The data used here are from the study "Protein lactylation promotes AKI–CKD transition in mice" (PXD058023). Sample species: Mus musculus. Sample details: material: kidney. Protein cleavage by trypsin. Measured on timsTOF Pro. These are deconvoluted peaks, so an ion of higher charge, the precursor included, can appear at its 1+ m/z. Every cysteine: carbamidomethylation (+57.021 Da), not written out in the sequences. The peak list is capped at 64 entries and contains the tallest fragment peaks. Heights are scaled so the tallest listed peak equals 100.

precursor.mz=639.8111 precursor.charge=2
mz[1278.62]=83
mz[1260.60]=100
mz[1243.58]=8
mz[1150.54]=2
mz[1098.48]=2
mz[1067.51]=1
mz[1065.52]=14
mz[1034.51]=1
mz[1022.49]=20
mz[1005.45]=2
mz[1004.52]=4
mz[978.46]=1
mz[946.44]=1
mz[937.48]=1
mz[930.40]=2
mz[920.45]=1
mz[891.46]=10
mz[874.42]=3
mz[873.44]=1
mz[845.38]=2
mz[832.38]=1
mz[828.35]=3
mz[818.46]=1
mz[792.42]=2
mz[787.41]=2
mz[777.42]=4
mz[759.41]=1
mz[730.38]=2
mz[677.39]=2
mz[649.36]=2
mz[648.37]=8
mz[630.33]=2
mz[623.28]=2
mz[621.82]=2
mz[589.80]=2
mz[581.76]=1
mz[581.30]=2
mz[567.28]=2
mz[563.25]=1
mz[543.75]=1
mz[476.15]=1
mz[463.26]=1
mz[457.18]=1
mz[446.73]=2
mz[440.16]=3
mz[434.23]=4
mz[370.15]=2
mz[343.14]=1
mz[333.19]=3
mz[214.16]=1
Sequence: QQMNEK(+86.04)TWK, probability 90%
PTMs: hydroxyisobutyrylation on K6
Monoisotopic mass: 1277.6074 Da
Mass error: +0.2 ppm
Matched intensity: 46%
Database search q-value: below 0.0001
Ion assignments: 333.19 -> y2, 370.15 -> b3-H2O, 434.23 -> y3, 567.28 -> y8-NH3²⁺, 648.37 -> y4, 759.41 -> y5-H2O, 777.42 -> y5, 828.35 -> b6-NH3, 845.38 -> b6, 873.44 -> y6-H2O, 874.42 -> y6-NH3, 891.46 -> y6, 946.44 -> b7, 1022.49 -> y7, 1150.54 -> y8, 1278.62 -> parent